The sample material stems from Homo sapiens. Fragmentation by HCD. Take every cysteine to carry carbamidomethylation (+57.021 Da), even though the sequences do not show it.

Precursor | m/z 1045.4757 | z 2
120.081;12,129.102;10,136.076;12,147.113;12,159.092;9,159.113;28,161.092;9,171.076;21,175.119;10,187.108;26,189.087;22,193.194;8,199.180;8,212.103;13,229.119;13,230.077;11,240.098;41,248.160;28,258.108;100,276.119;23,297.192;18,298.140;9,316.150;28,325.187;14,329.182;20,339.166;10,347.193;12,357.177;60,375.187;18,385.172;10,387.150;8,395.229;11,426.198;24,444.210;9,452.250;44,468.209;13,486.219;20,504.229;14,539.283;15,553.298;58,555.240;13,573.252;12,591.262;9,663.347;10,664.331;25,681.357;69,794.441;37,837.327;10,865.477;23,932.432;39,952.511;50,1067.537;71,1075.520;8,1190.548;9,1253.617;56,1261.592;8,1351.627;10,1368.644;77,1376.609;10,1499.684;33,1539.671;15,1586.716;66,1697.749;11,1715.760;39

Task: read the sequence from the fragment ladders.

Since the precursor at m/z 1045.4757 has charge 2+, its neutral mass is 2088.937 Da.

y ions: C-terminus first, starting mass water plus a proton (19.018):
y1 147.113: +128.095 = K
y2 248.160: +101.047 = T
y3 395.229: +147.069 = F
y4 452.250: +57.021 = G
y5 553.298: +101.048 = T
y6 681.357: +128.059 = Q
y7 794.441: +113.084 = L/I
y8 865.477: +71.036 = A
y9 952.511: +87.034 = S
y10 1067.537: +115.026 = D
y11 1253.617: +186.080 = W
y12 1368.644: +115.027 = D
y13 1499.684: +131.040 = M
y14 1586.716: +87.032 = S
y15 1715.760: +129.044 = E
What remains between the final y ion and the whole peptide (MH+)? 374.18 = an unassigned stretch

Reading the b ions from the N-terminus, with a proton (1.007) as the start:
b2 189.087: +188.080 = a gap that could be G + M, or S + T
b3 276.119: +87.032 = S
b4 375.187: +99.068 = V
b5 504.229: +129.042 = E
b6 591.262: +87.033 = S
b8 837.327: +246.065 = a gap that could be D + M

These steps get as far as <gap 188.080>SVESMDWDSALQTGFTK, leaving the gaps open. Mass does not tell L from I, so L stands for either.

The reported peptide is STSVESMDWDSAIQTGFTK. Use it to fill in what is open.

188.080 Da is ST, whose residues add up to 188.080.
Whole peptide: calculated 2088.931 Da, measured 2088.937.

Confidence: 99%
Labelled peaks: 147.11 -> y1 | 248.16 -> y2 | 395.23 -> y3 | 452.25 -> y4 | 553.30 -> y5 | 681.36 -> y6 | 794.44 -> y7 | 865.48 -> y8 | 952.51 -> y9 | 1067.54 -> y10 | 1253.62 -> y11 | 1368.64 -> y12 | 1499.68 -> y13 | 1586.72 -> y14 | 1715.76 -> y15 | 189.09 -> b2 | 276.12 -> b3 | 375.19 -> b4 | 504.23 -> b5 | 591.26 -> b6 | 837.33 -> b8 | 129.10 -> y1-H2O | 663.35 -> y6-H2O | 664.33 -> y6-NH3 | 1351.63 -> y12-NH3 | 1697.75 -> y15-H2O | 171.08 -> b2-H2O | 258.11 -> b3-H2O | 357.18 -> b4-H2O | 486.22 -> b5-H2O | 573.25 -> b6-H2O | 161.09 -> a2 | 347.19 -> a4 | 159.11 -> int. SV-CO | 187.11 -> int. SV | 229.12 -> int. VE | 298.14 -> int. SVE-H2O | 316.15 -> int. SVE | 120.08 -> imm. F | 159.09 -> imm. W